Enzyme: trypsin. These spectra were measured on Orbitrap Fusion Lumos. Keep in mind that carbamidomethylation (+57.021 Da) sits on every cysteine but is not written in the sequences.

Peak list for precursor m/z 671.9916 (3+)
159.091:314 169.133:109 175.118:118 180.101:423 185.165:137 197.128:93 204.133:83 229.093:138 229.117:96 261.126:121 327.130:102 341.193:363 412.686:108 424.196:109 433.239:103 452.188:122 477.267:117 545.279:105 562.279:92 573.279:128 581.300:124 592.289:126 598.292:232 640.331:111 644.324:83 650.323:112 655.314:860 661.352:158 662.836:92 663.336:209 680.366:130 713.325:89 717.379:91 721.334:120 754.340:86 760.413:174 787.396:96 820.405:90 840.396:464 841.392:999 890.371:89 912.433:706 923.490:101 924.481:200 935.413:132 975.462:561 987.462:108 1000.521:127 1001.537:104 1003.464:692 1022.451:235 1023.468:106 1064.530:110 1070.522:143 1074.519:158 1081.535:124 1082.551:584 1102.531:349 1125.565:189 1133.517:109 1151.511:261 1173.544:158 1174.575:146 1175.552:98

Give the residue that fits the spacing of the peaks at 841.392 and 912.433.
Gap: 71.041 | Match: alanine (A) | Residue mass: 71.037

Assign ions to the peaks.
204.133 [y2] | 341.193 [y3] | 598.292 [y6] | 655.314 [y7] | 841.392 [y8] | 912.433 [y9] | 1174.575 [y11] | 581.300 [b6] | 680.366 [b7] | 840.396 [b8] | 1003.464 [b9] | 1102.531 [b10] | 412.686 [y8-NH3++] | 185.165 [a2] | 975.462 [a9] | 159.091 [imm. W]

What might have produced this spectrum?
#1 VLSSHGVCYVAWGGAEHGK (99%)